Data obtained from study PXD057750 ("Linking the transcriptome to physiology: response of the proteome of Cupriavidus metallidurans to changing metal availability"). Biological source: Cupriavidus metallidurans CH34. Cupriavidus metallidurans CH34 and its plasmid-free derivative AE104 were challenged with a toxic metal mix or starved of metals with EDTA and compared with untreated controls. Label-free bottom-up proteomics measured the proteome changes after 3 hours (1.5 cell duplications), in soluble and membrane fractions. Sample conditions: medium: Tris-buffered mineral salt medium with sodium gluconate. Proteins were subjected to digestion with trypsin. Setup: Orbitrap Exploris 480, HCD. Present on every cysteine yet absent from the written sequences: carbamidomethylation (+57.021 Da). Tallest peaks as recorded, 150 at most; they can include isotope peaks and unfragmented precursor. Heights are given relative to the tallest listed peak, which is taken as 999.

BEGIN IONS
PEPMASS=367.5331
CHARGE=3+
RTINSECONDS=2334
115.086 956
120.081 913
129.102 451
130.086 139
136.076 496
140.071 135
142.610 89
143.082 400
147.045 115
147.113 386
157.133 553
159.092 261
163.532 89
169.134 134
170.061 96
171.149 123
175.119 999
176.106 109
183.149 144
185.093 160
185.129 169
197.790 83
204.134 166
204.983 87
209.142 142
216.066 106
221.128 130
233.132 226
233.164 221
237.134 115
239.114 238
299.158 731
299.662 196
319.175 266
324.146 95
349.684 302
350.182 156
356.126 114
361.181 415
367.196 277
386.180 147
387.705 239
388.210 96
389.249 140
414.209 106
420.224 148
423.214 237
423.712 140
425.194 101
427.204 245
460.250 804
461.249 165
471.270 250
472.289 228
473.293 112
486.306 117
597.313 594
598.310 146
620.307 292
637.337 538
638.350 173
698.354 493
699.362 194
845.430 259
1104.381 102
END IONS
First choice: AAIFTHVADR
Conf.: 99%
Modifications: none
Molecular formula: C49H77N15O14
Monoisotopic mass: 1099.5774 Da
Mass error: +0.0 ppm
Intensity explained: 54%
Protein match: Monooxygenase, FAD-binding:FAD dependent oxidoreductase:Tryptophan halogenase (Rmet_4387, Q1LF24)
Protein positions: 184-193
Organism: Cupriavidus metallidurans
Neutral mass: 1099.577 Da
Peaks accounted for: 115.086 (a2); 120.081 (immonium F); 143.082 (b2); 157.133 (int(AI-CO)); 175.119 (y1); 185.129 (int(AI)); 237.134 (int(HV)); 239.114 (int(TH)); 299.158 (y5++); 299.662 (y5++ iso1); 349.684 (y6++); 350.182 (y6++ iso1); 361.181 (y3); 386.180 (int(FTH)); 414.209 (y7-H2O++); 423.214 (y7++); 423.712 (y7++ iso1); 460.250 (y4); 597.313 (y5); 598.310 (y5 iso1); 698.354 (y6); 699.362 (y6 iso1); 845.430 (y7)